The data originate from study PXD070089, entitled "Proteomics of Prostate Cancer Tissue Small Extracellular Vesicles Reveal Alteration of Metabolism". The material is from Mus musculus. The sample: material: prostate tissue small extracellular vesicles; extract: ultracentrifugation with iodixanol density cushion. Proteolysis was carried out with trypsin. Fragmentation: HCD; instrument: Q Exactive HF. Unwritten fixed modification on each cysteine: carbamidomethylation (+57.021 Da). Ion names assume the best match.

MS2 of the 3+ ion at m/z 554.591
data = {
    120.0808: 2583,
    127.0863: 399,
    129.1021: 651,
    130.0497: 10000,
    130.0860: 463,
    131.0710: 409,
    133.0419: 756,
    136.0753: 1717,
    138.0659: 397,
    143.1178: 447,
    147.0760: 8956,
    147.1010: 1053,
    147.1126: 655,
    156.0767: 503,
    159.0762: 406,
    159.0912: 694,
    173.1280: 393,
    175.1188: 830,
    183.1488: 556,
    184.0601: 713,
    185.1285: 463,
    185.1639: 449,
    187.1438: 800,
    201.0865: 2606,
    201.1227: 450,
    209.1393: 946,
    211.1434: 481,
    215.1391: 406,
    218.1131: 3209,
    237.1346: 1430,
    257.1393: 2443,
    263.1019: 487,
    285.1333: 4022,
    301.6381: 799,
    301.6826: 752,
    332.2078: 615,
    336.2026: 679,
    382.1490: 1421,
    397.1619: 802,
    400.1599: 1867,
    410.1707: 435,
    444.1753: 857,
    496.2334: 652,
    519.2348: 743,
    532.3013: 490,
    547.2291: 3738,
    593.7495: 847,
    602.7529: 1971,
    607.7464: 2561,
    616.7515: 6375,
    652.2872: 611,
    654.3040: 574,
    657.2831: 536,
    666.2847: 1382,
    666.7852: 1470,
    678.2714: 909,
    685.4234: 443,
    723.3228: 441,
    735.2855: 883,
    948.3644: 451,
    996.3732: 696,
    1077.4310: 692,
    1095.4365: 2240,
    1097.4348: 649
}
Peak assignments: 147.0760: y1+ +Q, 218.1131: y2+ +A, 285.1333: b2+ +HF, 400.1599: b3+ +D, 547.2291: b4+ +F, 678.2714: b5+ +M, 735.2855: b6+ +G, 996.3732: b8+ +TC, 1095.4365: b9+ +V, 616.7515: b10++ +H, 666.2847: b11++ +V, 130.0497: y1-NH3+, 201.0865: y2-NH3+, 382.1490: b3-H2O+, 1077.4310: b9-H2O+, 607.7464: b10-H2O++, 657.2831: b11-H2O++, 257.1393: a2+, 519.2348: a4+, 159.0762: internal GT, 185.1285: internal LA, 209.1393: internal VH-CO, 237.1346: internal VH, 263.1019: internal FD, 336.2026: internal VHV, 397.1619: internal CVH, 410.1707: internal FDF, 496.2334: internal CVHV, 120.0808: imm F, 133.0419: imm C(cam), 666.7852: b11++ isotope
Sequences that fit: {"HFDFMGTCVHVLAQ": "confident"}
Formula: C74H108N20O20S2
Theoretical neutral mass: 1660.7490 Da
Bonds covered: 11 of 13
Observed mass: 1660.751 Da
Termini: one end was not made by the enzyme